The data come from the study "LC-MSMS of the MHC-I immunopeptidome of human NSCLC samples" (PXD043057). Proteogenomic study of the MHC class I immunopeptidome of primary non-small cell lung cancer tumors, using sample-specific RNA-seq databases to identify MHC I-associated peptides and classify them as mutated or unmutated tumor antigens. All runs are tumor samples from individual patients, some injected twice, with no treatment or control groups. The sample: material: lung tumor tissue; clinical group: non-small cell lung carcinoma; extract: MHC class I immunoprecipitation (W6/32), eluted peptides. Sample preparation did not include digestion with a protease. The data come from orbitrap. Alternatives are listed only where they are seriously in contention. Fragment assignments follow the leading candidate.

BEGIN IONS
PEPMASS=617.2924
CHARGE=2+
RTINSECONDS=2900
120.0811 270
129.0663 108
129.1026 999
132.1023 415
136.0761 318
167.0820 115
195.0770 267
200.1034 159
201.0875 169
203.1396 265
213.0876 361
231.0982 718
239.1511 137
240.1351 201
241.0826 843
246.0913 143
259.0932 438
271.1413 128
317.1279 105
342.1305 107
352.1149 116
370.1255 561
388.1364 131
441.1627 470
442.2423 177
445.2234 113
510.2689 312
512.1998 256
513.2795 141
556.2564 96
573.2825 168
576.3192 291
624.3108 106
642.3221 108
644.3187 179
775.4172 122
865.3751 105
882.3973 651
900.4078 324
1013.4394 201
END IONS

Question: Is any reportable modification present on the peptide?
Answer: No.

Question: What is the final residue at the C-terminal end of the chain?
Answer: Leucine or isoleucine [L/I].

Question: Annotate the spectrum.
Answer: 132.1023 is y1+ +L, 203.1396 is y2+ +A, 576.3192 is y5+ +KNM, 775.4172 is y7+ +AQ, 259.0932 is b2+ +EE, 388.1364 is b3+ +E, 900.4078 is b8+, 241.0826 is b2-H2O+, 370.1255 is b3-H2O+, 441.1627 is b4-H2O+, 512.1998 is b5-H2O+, 882.3973 is b8-H2O+, 1013.4394 is b9-H2O+, 231.0982 is a2+, 200.1034 is internal AQ, 201.0875 is internal EA, 246.0913 is internal NM, 271.1413 is internal AAQ, 317.1279 is internal NMA, 442.2423 is internal AQKN, 445.2234 is internal KNMA

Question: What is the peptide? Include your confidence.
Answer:
* EEEAAQKNMAL [0.99]